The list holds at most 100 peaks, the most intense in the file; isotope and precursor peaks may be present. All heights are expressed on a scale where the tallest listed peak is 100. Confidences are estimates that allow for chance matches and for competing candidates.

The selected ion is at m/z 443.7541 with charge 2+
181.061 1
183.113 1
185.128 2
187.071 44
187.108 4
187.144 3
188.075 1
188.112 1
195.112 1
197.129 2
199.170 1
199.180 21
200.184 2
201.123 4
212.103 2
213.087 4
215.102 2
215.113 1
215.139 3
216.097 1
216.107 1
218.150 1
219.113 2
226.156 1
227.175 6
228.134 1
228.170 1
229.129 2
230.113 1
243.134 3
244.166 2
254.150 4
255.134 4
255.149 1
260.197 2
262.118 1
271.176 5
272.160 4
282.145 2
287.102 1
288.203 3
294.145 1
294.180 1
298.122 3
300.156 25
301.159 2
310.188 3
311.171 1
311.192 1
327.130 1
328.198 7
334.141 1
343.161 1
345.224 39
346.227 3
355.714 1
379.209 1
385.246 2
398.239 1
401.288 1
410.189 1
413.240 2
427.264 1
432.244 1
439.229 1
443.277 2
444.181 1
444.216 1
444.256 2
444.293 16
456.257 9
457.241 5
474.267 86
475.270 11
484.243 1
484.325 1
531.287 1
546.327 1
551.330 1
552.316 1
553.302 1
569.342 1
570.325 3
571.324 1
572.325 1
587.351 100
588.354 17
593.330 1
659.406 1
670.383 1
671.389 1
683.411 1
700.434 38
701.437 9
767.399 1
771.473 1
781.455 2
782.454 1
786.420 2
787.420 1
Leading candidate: DALIEGLR - near certain, 99%
Molecular formula: C38H67N11O13
Precursor mass error: +1.9 ppm
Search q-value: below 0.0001
Protein: Dihydroorotase (pyrC, Q8KDK5)
Position in protein: 304-311
Taxon: Chlorobaculum tepidum
Stretches of unproven order: L7-R8
What each peak is: 185.128 [int. AL]; 187.071 [b2]; 188.075 [b2 13C]; 199.180 [int. LI-CO]; 200.184 [int. LI-CO 13C]; 215.139 [int. IE-CO]; 227.175 [int. LI]; 243.134 [int. IE]; 271.176 [y2-NH3]; 272.160 [a3]; 282.145 [b3-H2O]; 288.203 [y2]; 294.180 [y5++]; 300.156 [b3]; 301.159 [b3 13C]; 328.198 [y3-NH3]; 345.224 [y3]; 346.227 [y3 13C]; 385.246 [a4]; 413.240 [b4]; 456.257 [y4-H2O]; 457.241 [y4-NH3]; 474.267 [y4]; 475.270 [y4 13C]; 569.342 [y5-H2O]; 570.325 [y5-NH3]; 571.324 [y5-NH3 13C]; 587.351 [y5]; 588.354 [y5 13C]; 683.411 [y6-NH3]; 700.434 [y6]; 701.437 [y6 13C]; 771.473 [y7]

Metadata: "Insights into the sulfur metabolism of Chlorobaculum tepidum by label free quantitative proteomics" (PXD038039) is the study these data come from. Sample organism: Chlorobaculum tepidum TLS. Experimental condition: material: whole cell lysate; time: 40 hours post incubation. enzyme=trypsin. The method of fragmentation was HCD.